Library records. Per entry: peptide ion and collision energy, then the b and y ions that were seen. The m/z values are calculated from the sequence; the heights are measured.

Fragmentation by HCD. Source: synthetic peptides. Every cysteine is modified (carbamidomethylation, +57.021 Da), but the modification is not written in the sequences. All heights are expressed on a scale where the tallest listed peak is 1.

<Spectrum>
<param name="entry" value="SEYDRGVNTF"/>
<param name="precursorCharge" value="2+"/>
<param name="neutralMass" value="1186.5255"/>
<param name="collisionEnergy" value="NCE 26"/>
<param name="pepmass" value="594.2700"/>
<MZ>166.086 217.082 267.134 380.145 381.177 404.185 461.207 486.233 495.172 511.731 651.273 693.368 708.295 807.363 808.395 921.406 971.458 1022.454 1100.501</MZ>
<h>0.400 0.700 0.540 0.040 0.130 0.030 0.130 0.120 0.020 0.500 0.100 0.060 0.060 0.850 0.410 0.960 1.000 0.490 0.010</h>
<annotation>"y1" "b2" "y2" "b3" "y3" "b7++" "b8++" "y8++" "b4" "b9++" "b5" "y6" "b6" "b7" "y7" "b8" "y8" "b9" "y9"</annotation>
</Spectrum>

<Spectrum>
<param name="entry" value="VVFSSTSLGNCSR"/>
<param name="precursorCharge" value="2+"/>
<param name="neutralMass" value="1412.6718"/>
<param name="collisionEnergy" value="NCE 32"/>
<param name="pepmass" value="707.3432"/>
<MZ>175.119 199.144 346.213 422.182 433.245 593.246 608.275 706.330 708.356 793.362 894.410 981.442 1068.474 1215.542</MZ>
<h>0.240 0.670 0.070 0.070 0.070 0.730 0.100 0.390 0.100 0.550 0.580 1.000 0.770 0.790</h>
<annotation>"y1" "b2" "b3" "y3" "b4" "y5" "y11++" "y6" "b7" "y7" "y8" "y9" "y10" "y11"</annotation>
</Spectrum>

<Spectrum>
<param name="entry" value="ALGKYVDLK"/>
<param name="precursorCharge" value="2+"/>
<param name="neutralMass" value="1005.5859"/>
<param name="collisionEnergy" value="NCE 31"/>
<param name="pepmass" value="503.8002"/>
<MZ>147.113 185.128 242.150 260.197 370.245 375.224 383.229 411.740 468.282 474.292 533.308 632.377 637.356 747.404 765.451 822.472 860.488 935.556</MZ>
<h>0.320 0.170 0.030 1.000 0.050 0.100 0.020 0.190 0.180 0.090 0.110 0.060 0.340 0.390 0.070 0.760 0.040 0.020</h>
<annotation>"y1" "b2" "b3" "y2" "b4" "y3" "y6++" "y7++" "y8++" "y4" "b5" "b6" "y5" "b7" "y6" "y7" "b8" "y8"</annotation>
</Spectrum>

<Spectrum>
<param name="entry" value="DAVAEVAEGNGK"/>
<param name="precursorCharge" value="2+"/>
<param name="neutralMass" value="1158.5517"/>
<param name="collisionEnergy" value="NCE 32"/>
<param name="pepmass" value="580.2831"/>
<MZ>147.113 187.071 204.134 286.140 318.177 357.177 375.199 486.219 504.241 575.278 585.288 656.325 674.347 785.368 803.389 874.427 973.495</MZ>
<h>0.020 0.770 0.070 0.600 0.090 0.180 0.340 0.190 0.270 0.650 0.030 0.040 0.510 0.090 0.490 1.000 0.100</h>
<annotation>"y1" "b2" "y2" "b3" "y3" "b4" "y4" "b5" "y5" "y6" "b6" "b7" "y7" "b8" "y8" "y9" "y10"</annotation>
</Spectrum>

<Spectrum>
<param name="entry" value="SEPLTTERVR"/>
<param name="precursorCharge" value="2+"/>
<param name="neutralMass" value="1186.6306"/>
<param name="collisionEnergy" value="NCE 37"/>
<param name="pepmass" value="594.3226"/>
<MZ>175.119 217.082 274.187 314.135 330.693 381.217 430.288 437.759 486.285 550.807 559.331 660.379 761.426 874.510 914.458 971.563 1013.526</MZ>
<h>0.140 0.100 0.030 0.040 0.010 0.030 0.050 0.020 1.000 0.030 0.020 0.040 0.090 0.040 0.030 0.090 0.010</h>
<annotation>"y1" "b2" "y2" "b3" "y5++" "y6++" "y3" "y7++" "y8++" "y9++" "y4" "y5" "y6" "y7" "b8" "y8" "b9"</annotation>
</Spectrum>